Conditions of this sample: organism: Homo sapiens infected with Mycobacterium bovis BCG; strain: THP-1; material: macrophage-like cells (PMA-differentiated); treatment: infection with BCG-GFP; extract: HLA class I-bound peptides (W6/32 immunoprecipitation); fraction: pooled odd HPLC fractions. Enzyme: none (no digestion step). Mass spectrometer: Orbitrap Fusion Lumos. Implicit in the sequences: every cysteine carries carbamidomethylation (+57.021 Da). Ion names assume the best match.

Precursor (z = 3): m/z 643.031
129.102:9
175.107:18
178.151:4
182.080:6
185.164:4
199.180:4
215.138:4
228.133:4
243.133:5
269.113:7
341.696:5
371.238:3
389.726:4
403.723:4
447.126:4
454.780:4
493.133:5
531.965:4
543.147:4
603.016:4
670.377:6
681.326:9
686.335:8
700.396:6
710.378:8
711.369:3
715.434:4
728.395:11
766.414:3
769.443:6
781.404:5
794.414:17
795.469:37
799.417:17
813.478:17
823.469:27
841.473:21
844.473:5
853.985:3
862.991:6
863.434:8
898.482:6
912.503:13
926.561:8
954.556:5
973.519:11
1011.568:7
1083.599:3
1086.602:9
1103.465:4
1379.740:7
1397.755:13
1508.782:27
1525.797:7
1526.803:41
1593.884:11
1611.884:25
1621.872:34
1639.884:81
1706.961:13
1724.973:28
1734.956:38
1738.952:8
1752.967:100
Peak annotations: {"175.107": "y2", "715.434": "y7", "844.473": "y8", "973.519": "y9", "1086.602": "y10", "728.395": "b6", "841.473": "b7", "954.556": "b8", "1083.599": "b9", "1397.755": "b12", "1526.803": "b13", "1639.884": "b14", "1752.967": "b15", "769.443": "y14-NH3²⁺", "710.378": "b6-H2O", "711.369": "b6-NH3", "823.469": "b7-H2O", "1379.740": "b12-H2O", "1508.782": "b13-H2O", "1621.872": "b14-H2O", "1734.956": "b15-H2O", "700.396": "a6", "813.478": "a7", "926.561": "a8", "1611.884": "a14", "1724.973": "a15", "215.138": "internal LE-CO", "228.133": "internal NI", "243.133": "internal LE", "371.238": "internal KKN"}
Likeliest peptide: EDKKNIILEEGKEILVG, probability 99%
Explained intensity: 69% | Cleavages seen: 9 of 16 | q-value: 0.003 | Observed mass: 1926.071 Da | Residues whose order the peaks leave open: E1-I6, G11-K12, V16-G17